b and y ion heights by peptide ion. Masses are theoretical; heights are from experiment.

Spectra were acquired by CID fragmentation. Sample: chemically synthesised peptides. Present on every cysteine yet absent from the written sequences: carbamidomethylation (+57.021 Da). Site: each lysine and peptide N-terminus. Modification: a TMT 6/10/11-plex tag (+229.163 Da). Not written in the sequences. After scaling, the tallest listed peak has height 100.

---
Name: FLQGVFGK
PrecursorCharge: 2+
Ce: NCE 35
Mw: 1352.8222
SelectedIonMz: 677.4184
ions:
- [376.276, 19, "y1+"]
- [377.239, 78, "b1+"]
- [432.761, 2, "y6++"]
- [433.297, 46, "y2+"]
- [490.323, 64, "b2+"]
- [580.366, 97, "y3+"]
- [618.381, 81, "b3+"]
- [675.403, 5, "b4+"]
- [679.434, 15, "y4+"]
- [736.456, 100, "y5+"]
- [774.471, 62, "b5+"]
- [864.514, 48, "y6+"]
- [921.540, 27, "b6+"]
- [977.598, 66, "y7+"]
- [978.561, 41, "b7+"]

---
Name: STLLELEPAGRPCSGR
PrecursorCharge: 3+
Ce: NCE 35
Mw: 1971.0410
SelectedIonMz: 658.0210
ions:
- [317.202, 3, "b1+"]
- [366.682, 1, "y6++"]
- [395.193, 2, "y7++"]
- [418.250, 5, "b2+"]
- [479.203, 100, "y4+"]
- [531.334, 16, "b3+"]
- [543.759, 3, "y10++"]
- [576.256, 26, "y5+"]
- [600.301, 58, "y11++"]
- [644.418, 20, "b4+"]
- [698.904, 13, "b11++"]
- [721.364, 7, "y13++"]
- [747.430, 1, "b12++"]
- [773.461, 55, "b5+"]
- [777.906, 7, "y14++"]
- [789.378, 1, "y7+"]
- [827.445, 1, "b13++"]
- [828.430, 12, "y15++"]
- [860.416, 1, "y8+"]
- [870.961, 2, "b14++"]
- [886.545, 19, "b6+"]
- [899.472, 15, "b15++"]
- [957.468, 6, "y9+"]
- [1015.587, 41, "b7+"]
- [1183.677, 1, "b9+"]

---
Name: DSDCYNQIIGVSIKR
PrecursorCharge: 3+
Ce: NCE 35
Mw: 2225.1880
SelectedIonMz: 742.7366
ions:
- [345.197, 13, "b1+"]
- [416.284, 2, "y5++"]
- [432.229, 5, "b2+"]
- [444.795, 8, "y6++"]
- [501.337, 19, "y7++"]
- [532.377, 4, "y2+"]
- [547.256, 60, "b3+"]
- [557.879, 19, "y8++"]
- [621.908, 10, "y9++"]
- [645.461, 5, "y3+"]
- [678.930, 14, "y10++"]
- [707.287, 39, "b4+"]
- [732.493, 17, "y4+"]
- [760.462, 6, "y11++"]
- [831.561, 16, "y5+"]
- [840.477, 100, "y12++"]
- [870.350, 27, "b5+"]
- [888.583, 55, "y6+"]
- [897.990, 10, "y13++"]
- [941.506, 47, "y14++"]
- [984.393, 25, "b6+"]
- [1001.667, 45, "y7+"]
- [1026.545, 30, "b14++"]
- [1112.452, 25, "b7+"]
- [1114.751, 14, "y8+"]
- [1225.536, 12, "b8+"]
- [1242.810, 2, "y9+"]
- [1338.620, 4, "b9+"]
- [1356.852, 1, "y10+"]
- [1395.641, 2, "b10+"]
- [1494.710, 2, "b11+"]

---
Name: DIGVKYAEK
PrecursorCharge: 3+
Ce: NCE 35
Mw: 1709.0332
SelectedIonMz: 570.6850
ions:
- [188.642, 4, "y1++"]
- [345.197, 75, "b1+"]
- [376.276, 50, "y1+"]
- [458.281, 23, "b2+"]
- [486.318, 35, "b5++"]
- [505.318, 29, "y2+"]
- [515.303, 21, "b3+"]
- [548.842, 15, "y5++"]
- [567.850, 2, "b6++"]
- [576.355, 34, "y3+"]
- [598.376, 9, "y6++"]
- [603.368, 23, "b7++"]
- [614.371, 25, "b4+"]
- [626.887, 39, "y7++"]
- [667.890, 43, "b8++"]
- [683.429, 100, "y8++"]
- [739.419, 46, "y4+"]
- [971.629, 3, "b5+"]
- [1096.677, 9, "y5+"]
- [1134.692, 2, "b6+"]
- [1195.745, 2, "y6+"]
- [1205.729, 2, "b7+"]
- [1334.772, 1, "b8+"]

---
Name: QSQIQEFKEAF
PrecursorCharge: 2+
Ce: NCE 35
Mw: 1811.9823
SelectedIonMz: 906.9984
ions:
- [358.229, 12, "b1+"]
- [445.261, 7, "b2+"]
- [573.319, 22, "b3+"]
- [686.403, 17, "b4+"]
- [723.424, 13, "y4+"]
- [724.419, 30, "b8++"]
- [788.940, 100, "b9++"]
- [814.462, 15, "b5+"]
- [824.459, 46, "b10++"]
- [870.492, 22, "y5+"]
- [943.505, 22, "b6+"]
- [999.535, 14, "y6+"]
- [1090.573, 12, "b7+"]
- [1127.593, 21, "y7+"]
- [1240.677, 14, "y8+"]
- [1368.736, 5, "y9+"]
- [1455.768, 19, "y10+"]

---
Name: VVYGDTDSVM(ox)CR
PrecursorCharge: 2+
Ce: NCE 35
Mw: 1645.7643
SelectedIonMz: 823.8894
ions:
- [329.239, 25, "b1+"]
- [428.307, 25, "b2+"]
- [591.370, 17, "b3+"]
- [668.285, 67, "y5+"]
- [763.419, 75, "b5+"]
- [783.312, 17, "y6+"]
- [884.360, 42, "y7+"]
- [979.493, 100, "b7+"]
- [1056.408, 17, "y9+"]
- [1165.594, 8, "b9+"]
- [1219.472, 17, "y10+"]
- [1318.540, 25, "y11+"]

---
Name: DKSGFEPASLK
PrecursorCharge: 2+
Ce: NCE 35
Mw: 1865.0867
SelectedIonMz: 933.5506
ions:
- [345.197, 3, "b1+"]
- [376.276, 15, "y1+"]
- [489.360, 6, "y2+"]
- [561.813, 5, "b6++"]
- [576.392, 10, "y3+"]
- [610.340, 1, "b7++"]
- [645.858, 5, "b8++"]
- [647.429, 3, "y4+"]
- [689.374, 3, "b9++"]
- [702.455, 6, "b2+"]
- [744.482, 54, "y5+"]
- [745.916, 16, "b10++"]
- [761.456, 100, "y10++"]
- [789.487, 5, "b3+"]
- [846.509, 9, "b4+"]
- [873.524, 8, "y6+"]
- [993.577, 10, "b5+"]
- [1020.593, 3, "y7+"]
- [1077.614, 9, "y8+"]
- [1122.620, 42, "b6+"]
- [1164.646, 8, "y9+"]
- [1219.672, 2, "b7+"]
- [1290.709, 7, "b8+"]
- [1377.741, 3, "b9+"]
- [1490.826, 9, "b10+"]
- [1521.904, 4, "y10+"]

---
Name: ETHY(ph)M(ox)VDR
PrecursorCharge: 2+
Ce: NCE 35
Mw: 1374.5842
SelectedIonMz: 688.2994
ions:
- [290.146, 14, "y2+"]
- [359.213, 45, "b1+"]
- [389.214, 7, "y3+"]
- [420.678, 4, "b4++"]
- [458.673, 2, "y6++"]
- [460.260, 20, "b2+"]
- [494.196, 7, "b5++"]
- [509.197, 4, "y7++"]
- [536.250, 8, "y4+"]
- [543.730, 7, "b6++"]
- [597.319, 21, "b3+"]
- [601.244, 18, "b7++"]
- [779.279, 11, "y5+"]
- [840.349, 12, "b4+"]
- [916.338, 18, "y6+"]
- [987.384, 5, "b5+"]
- [1017.386, 40, "y7+"]
- [1086.453, 12, "b6+"]
- [1201.480, 100, "b7+"]